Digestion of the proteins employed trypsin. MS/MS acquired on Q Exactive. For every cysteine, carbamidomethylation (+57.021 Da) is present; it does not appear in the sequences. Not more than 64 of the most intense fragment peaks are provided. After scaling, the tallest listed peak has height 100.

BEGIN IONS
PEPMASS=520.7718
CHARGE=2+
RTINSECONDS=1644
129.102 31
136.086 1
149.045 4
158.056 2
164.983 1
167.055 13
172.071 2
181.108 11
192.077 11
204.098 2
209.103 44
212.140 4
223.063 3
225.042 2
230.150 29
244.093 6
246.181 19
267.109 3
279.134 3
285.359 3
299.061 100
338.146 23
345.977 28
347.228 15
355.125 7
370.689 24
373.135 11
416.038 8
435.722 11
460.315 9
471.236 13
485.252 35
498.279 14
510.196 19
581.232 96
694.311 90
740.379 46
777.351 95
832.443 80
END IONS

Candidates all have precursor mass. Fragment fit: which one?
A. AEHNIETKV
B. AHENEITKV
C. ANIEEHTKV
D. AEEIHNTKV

B (AHENEITKV). The number of matched b and y ions is 5 for A, 9 for B, 4 for C and 4 for D.

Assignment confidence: very strong
Marked peaks: 181.108 a2, 209.103 b2, 212.140 TK-H2O internal, 230.150 TK internal, 244.093 EN internal, 246.181 y2, 267.109 HE internal, 338.146 b3, 347.228 y3, 355.125 ENE-H2O internal, 373.135 ENE internal, 460.315 y4, 485.252 y8²⁺, 510.196 HENE internal, 581.232 b5, 694.311 b6, 777.351 b7-H2O, 832.443 y7